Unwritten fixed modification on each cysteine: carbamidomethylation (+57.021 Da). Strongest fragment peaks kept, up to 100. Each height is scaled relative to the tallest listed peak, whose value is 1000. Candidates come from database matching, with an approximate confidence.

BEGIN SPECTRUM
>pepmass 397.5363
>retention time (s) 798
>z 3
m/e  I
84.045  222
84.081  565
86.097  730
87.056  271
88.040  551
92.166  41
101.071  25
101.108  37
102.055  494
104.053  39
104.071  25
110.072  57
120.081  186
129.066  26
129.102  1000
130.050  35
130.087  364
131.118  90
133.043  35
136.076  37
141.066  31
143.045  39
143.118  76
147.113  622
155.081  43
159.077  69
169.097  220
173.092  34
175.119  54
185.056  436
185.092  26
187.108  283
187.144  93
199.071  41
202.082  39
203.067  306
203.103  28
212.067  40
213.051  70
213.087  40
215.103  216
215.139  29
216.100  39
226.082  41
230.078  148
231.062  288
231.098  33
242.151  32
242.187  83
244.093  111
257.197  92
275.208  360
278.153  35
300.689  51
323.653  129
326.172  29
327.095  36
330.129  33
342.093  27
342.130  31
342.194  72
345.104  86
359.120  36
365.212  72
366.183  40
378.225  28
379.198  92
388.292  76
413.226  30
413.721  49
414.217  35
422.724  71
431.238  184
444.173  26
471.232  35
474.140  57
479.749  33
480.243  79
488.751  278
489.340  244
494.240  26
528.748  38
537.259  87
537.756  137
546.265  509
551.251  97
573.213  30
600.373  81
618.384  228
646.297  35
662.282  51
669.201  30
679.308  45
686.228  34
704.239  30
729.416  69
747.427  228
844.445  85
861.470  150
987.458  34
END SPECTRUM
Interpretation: VDDNEETIKK
Conf.: confident
Mods: none
Formula: C49H83N13O21
Calculated monoisotopic mass: 1189.5826 Da
Precursor mass error: +3.7 ppm
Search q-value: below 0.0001
Observed mass: 1189.587 Da
Fragment assignments: [(129.102, "y(1)-H2O"), (86.097, "Imm-L/I"), (147.113, "y(1)"), (84.081, "Imm-K-NH3"), (88.040, "Imm-D"), (546.265, "y(9)^2"), (102.055, "Imm-E"), (130.087, "y(1)-NH3"), (275.208, "y(2)"), (203.067, "int(DD-CO)"), (231.062, "int(DD)"), (187.108, "a(2)"), (488.751, "y(8)^2"), (87.056, "Imm-N"), (489.340, "y(4)"), (618.384, "y(5)"), (747.427, "y(6)"), (84.045, "Imm-E-H2O"), (215.103, "b(2)"), (431.238, "y(7)^2"), (861.470, "y(7)"), (230.078, "int(DN)"), (537.756, "y(9)-NH3^2"), (244.093, "int(NE)"), (187.144, "int(TI-CO)"), (257.197, "y(2)-H2O"), (537.259, "y(9)-H2O^2"), (345.104, "int(DDN)"), (844.445, "y(7)-NH3"), (242.187, "int(IK)"), (600.373, "y(5)-H2O"), (480.243, "y(8)-NH3^2"), (388.292, "y(3)"), (365.212, "y(6)-H2O^2"), (422.724, "y(7)-NH3^2"), (729.416, "y(6)-H2O"), (300.689, "y(5)-H2O^2"), (226.082, "int(NE-H2O)"), (213.087, "int(ET-H2O)"), (202.082, "int(DN-CO)"), (216.100, "int(NE-CO)"), (101.108, "Imm-K"), (359.120, "int(DNE)"), (330.129, "b(3)"), (231.098, "int(ET)"), (479.749, "y(8)-H2O^2"), (573.213, "b(5)"), (326.172, "y(8)^3"), (215.139, "int(TI)"), (203.103, "int(ET-CO)"), (444.173, "b(4)")]

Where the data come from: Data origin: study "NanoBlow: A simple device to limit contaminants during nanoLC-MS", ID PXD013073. organism=Mus musculus. The digest was prepared with trypsin. Mass spectrometer: Q Exactive. Fragmentation method: HCD.